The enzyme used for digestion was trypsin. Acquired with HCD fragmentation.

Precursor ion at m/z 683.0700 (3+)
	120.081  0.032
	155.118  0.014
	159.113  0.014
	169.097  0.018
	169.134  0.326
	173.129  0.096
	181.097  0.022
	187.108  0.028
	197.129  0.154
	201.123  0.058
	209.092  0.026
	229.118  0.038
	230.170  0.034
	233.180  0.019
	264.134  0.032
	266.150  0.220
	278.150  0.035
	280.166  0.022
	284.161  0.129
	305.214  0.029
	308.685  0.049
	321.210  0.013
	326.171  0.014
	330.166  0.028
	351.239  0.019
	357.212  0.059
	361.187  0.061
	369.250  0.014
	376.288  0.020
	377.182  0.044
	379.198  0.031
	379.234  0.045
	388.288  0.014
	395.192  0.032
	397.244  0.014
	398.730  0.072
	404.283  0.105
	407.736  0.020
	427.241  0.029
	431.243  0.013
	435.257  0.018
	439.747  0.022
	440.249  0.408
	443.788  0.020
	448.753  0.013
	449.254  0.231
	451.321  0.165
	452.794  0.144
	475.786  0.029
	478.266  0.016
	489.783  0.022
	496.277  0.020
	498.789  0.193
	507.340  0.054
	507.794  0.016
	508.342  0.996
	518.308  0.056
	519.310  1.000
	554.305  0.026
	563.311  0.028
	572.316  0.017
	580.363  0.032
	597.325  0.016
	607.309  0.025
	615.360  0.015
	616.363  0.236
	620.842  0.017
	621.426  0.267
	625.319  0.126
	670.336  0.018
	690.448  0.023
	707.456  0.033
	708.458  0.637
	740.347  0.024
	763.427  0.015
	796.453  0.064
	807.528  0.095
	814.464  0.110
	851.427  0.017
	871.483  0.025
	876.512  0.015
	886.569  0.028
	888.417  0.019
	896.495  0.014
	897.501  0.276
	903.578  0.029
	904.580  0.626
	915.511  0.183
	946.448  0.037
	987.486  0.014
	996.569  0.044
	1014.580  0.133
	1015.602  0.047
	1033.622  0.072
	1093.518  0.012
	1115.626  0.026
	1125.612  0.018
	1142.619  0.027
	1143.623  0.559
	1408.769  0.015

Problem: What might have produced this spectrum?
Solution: (tmtpro)-VDPPTTVEPVSLGK(tmtpro) (confident, 99%)

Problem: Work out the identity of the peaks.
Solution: 159.113 VS-CO internal, 169.097 VS-H2O internal, 169.134 PV-CO internal, 173.129 TV-CO internal, 187.108 VS internal, 197.129 PV internal, 201.123 TV internal, 229.118 VE internal, 266.150 PVS-H2O internal, 284.161 PVS internal, 305.214 intact tag, 326.171 VEP internal, 330.166 TVE internal, 357.212 VSLG internal, 376.288 a1, 397.244 PVSL internal, 404.283 b1, 443.788 y6-H2O++, 451.321 y1, 452.794 y6++, 496.277 PPTTV internal, 508.342 y2, 519.310 b2, 616.363 b3, 621.426 y3, 625.319 PPTTVE internal, 690.448 y4-H2O, 708.458 y4, 796.453 b5-H2O, 807.528 y5, 814.464 b5, 886.569 y6-H2O, 897.501 b6-H2O, 904.580 y6, 915.511 b6, 996.569 b7-H2O, 1014.580 b7, 1033.622 y7, 1115.626 a8, 1125.612 b8-H2O, 1143.623 b8, 1408.769 b11-H2O

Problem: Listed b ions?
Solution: b1, b2, b3, b5, b6, b7 and b8.

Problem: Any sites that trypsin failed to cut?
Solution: None present.

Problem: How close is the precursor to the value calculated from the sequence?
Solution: With a calculated m/z of 683.0692, the error comes to +1.2 ppm.